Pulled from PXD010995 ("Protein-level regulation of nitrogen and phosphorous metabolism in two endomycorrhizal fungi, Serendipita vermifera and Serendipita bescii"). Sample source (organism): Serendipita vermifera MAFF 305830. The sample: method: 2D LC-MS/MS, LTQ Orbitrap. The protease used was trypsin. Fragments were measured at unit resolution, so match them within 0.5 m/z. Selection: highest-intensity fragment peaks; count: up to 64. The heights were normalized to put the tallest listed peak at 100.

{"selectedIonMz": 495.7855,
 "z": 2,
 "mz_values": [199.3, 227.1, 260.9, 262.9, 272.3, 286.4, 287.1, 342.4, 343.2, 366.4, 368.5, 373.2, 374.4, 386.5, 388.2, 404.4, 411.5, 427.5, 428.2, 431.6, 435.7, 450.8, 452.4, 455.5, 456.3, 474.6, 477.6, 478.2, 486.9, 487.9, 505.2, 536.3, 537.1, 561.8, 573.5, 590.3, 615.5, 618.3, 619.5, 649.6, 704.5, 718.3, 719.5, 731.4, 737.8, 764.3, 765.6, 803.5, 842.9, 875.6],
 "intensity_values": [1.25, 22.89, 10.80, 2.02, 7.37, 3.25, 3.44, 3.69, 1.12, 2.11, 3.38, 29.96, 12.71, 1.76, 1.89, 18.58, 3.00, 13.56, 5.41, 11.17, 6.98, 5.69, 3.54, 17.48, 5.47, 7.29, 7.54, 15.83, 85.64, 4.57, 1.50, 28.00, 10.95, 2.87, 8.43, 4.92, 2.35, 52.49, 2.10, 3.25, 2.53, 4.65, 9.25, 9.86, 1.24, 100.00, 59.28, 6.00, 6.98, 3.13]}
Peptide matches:
* LIDLYTPR (very strong)
Modifications: none
Formula: C46H75N11O13
Error: +1.9 ppm
Intensity explained: 57%
Bond coverage: 4 of 7
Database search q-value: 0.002
Observed mass: 989.556 Da
Peak labels: 199.3 is a2 | 227.1 is b2 | 272.3 is y2 | 373.2 is y3 | 455.5 is b4 | 486.9 is prec-H2O^2 | 536.3 is y4 | 537.1 is y4+i | 618.3 is b5 | 619.5 is b5+i | 719.5 is b6 | 764.3 is y6